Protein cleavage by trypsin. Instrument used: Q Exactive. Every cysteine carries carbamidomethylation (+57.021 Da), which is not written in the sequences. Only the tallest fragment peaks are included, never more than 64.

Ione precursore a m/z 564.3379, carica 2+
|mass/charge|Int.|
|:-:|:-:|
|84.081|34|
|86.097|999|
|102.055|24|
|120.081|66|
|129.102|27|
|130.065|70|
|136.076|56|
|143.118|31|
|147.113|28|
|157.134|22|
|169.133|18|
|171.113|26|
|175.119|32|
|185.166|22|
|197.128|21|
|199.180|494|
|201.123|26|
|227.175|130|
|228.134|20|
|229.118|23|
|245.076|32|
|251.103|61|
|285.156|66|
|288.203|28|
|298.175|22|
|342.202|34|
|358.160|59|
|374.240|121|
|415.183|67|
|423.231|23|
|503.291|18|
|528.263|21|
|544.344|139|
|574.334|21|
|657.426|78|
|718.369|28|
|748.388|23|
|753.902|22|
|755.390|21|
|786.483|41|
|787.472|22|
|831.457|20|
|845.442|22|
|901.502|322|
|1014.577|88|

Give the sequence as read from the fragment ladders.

With m/z 564.3379 and charge 2+, the precursor has a neutral mass of 1126.661 Da.

y ladder, read from the C-terminal end, beginning with water plus a proton (19.018):
y1 147.113: +128.095 = K
y3 374.240: +227.127 = a gap that could be A + R, or L/I + N, or Q + V
y5 544.344: +170.104 = a gap that could be A + V, or G + L/I
y6 657.426: +113.082 = L/I
y7 786.483: +129.057 = E
y8 901.502: +115.019 = D
y9 1014.577: +113.075 = L/I
Whole peptide (MH+) minus the last y ion: 113.09 = L/I

From the N-terminus, the b series, with one proton (1.007) as its origin:
b2 227.175: +226.168 = a gap consistent with L/I + L/I
b3 342.202: +115.027 = D

Reading, N- to C-terminus: LLDEL<gap 170.104><gap 227.127>K (unresolved stretches are given as masses). Leu and Ile weigh the same, so both are written L.

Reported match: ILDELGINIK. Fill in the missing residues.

- GI: calculated 170.106, observed 170.104
- NI: calculated 227.127, observed 227.127
The peptide's calculated mass is 1126.660 Da.

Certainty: 0.99
Peaks accounted for:
- Imm-L/I, 86.097
- a2+, 199.180
- y8+, 901.502
- y5+, 544.344
- b2+, 227.175
- y3+, 374.240
- y9+, 1014.577
- y6+, 657.426
- internal-DELG, 415.183
- internal-GIN, 285.156
- internal-LDE, 358.160
- y7+, 786.483
- b3+, 342.202
- Imm-K-NH3, 84.081
- internal-DE, 245.076
- internal-LG-CO, 143.118
- y1+, 147.113
- y1-H2O+, 129.102
- internal-LG, 171.113
- internal-LD-CO, 201.123
- Imm-E, 102.055
- internal-LD, 229.118
- internal-IN, 228.134